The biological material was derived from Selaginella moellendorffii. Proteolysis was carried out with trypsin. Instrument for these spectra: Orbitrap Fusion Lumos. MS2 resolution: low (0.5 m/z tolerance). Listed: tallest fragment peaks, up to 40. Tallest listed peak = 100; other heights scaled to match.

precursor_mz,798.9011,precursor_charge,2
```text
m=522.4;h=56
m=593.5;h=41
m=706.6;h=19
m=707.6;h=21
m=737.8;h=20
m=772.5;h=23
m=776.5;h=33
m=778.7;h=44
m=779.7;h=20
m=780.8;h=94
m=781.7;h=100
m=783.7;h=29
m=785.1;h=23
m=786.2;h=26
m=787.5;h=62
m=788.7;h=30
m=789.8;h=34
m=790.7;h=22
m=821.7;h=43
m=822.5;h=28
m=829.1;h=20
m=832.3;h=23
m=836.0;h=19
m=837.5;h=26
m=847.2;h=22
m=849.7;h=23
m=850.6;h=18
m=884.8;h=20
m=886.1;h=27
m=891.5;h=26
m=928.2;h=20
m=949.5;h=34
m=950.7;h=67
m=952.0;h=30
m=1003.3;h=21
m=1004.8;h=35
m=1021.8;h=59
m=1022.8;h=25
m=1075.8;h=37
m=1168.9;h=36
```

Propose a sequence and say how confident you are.
* LGEEFAEDLASFLR: almost certain, 99%

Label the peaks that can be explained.
522.4 y4
593.5 y5
706.6 y6
821.7 y7
950.7 y8
1021.8 y9
1168.9 y10
776.5 b7
891.5 b8
1004.8 b9
1075.8 b10
789.8 precursor-18^2+
1022.8 y9 isotope

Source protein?
Nucleoporin Nup133/Nup155-like N-terminal domain-containing protein (SELMODRAFT_439467, D8R4P4), residues 963 to 976 (other genes whose proteins hold it: 1).

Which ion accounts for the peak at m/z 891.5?
Ion b8 is the peak at m/z 891.5: the first 8 residues (LGEEFAED), charge 1+.

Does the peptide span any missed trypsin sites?
No site was missed.

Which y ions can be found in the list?
y4, y5, y6, y7, y8, y9 and y10.